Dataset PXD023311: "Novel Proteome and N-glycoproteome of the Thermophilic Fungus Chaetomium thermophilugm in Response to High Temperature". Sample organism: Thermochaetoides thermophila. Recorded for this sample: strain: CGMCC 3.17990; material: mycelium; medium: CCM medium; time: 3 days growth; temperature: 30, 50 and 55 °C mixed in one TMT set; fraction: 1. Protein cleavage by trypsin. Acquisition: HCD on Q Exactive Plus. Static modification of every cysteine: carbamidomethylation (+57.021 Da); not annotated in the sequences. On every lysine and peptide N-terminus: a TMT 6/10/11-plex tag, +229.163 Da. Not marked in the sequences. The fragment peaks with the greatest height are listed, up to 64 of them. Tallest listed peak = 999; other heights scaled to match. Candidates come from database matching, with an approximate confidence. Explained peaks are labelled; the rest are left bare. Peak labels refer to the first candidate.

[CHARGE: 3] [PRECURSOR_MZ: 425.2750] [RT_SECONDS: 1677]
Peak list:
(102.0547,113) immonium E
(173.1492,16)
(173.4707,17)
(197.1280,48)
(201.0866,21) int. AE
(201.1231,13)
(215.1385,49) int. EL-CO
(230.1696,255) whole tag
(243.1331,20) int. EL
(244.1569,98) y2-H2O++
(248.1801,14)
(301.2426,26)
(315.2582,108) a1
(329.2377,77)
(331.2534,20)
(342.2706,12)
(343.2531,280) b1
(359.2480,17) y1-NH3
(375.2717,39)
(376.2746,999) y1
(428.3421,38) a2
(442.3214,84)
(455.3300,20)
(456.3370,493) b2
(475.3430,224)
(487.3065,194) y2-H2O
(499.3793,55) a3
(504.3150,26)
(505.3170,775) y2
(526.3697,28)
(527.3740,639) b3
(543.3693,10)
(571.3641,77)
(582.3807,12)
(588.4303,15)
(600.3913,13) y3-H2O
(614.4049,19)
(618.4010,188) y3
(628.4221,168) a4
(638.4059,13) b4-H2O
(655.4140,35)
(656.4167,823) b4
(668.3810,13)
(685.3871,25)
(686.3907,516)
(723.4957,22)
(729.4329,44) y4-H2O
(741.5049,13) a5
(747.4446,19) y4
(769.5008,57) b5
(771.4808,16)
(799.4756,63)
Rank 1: ILAELEK
Probability: 60%
Runners-up: LLAEIEK - 30%; LLAELEK - 5%
These differ only by I and L, which have the same mass.
Measured neutral mass: 1272.803 Da